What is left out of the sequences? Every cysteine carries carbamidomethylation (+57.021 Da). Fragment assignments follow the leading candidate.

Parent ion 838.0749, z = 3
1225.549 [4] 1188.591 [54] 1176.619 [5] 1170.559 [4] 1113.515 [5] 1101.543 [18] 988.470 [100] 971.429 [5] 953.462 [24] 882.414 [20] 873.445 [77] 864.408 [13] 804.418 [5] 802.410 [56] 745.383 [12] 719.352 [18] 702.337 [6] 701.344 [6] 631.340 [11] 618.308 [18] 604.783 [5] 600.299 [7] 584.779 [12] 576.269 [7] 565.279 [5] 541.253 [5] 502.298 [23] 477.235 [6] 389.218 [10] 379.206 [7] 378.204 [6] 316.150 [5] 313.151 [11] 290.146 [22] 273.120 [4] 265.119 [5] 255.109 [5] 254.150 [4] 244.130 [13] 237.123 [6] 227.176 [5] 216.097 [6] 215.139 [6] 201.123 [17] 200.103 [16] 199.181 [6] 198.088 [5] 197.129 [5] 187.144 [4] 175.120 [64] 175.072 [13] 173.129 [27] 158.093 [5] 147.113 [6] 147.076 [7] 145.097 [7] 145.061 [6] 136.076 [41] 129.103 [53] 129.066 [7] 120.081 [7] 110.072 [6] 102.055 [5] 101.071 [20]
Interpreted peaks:
mz,ion
175.120,y1 +R
290.146,y2 +D
389.218,y3 +V
502.298,y4 +L
631.340,y5 +E
745.383,y6 +N
802.410,y7 +G
873.445,y8 +A
988.470,y9 +D
1101.543,y10 +I
1188.591,y11 +S
175.072,b2 +SS
618.308,b6
719.352,b7 +T
882.414,b8 +Y
953.462,b9 +A
477.235,b9(2+)
541.253,b10(2+) +Q
584.779,b11(2+) +S
1225.549,b12 +G
158.093,y1-NH3
273.120,y2-NH3
971.429,y9-NH3
1170.559,y11-H2O
600.299,b6-H2O
701.344,b7-H2O
702.337,b7-NH3
864.408,b8-H2O
576.269,b11-NH3(2+)
604.783,b12-NH3(2+)
147.076,a2
129.066,AG internal
145.061,SG internal
173.129,SI-CO internal
187.144,LT-CO internal
197.129,LT-H2O internal
198.088,QS-H2O internal
200.103,AQ internal
201.123,SI internal
215.139,LT internal
216.097,QS internal
237.123,TY-CO internal
244.130,DK internal
265.119,TY internal
316.150,SID internal
378.204,LTY internal
101.071,imm Q
102.055,imm E
136.076,imm Y
Proposed peptide: SSSDKLTYAQSGVSIDAGNELVDR (0.99)
Monoisotopic mass: 2511.2089 Da
Backbone bonds with an ion: 19 of 23
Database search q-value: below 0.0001
From protein: Phosphoribosylformylglycinamidine cyclo-ligase (NCU00177, Q7RXB0)
Species: Neurospora crassa

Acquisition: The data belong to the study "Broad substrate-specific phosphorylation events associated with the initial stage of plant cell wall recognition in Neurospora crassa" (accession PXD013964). organism=Neurospora crassa. Conditions of this sample: strain: FGSC 2489; genotype: wild type; medium: Vogel's salts, pre-grown on 2% sucrose; treatment: D-xylose; dose: 2 mM; time: 2 minute. The sample was digested using trypsin. MS instrument: Q Exactive.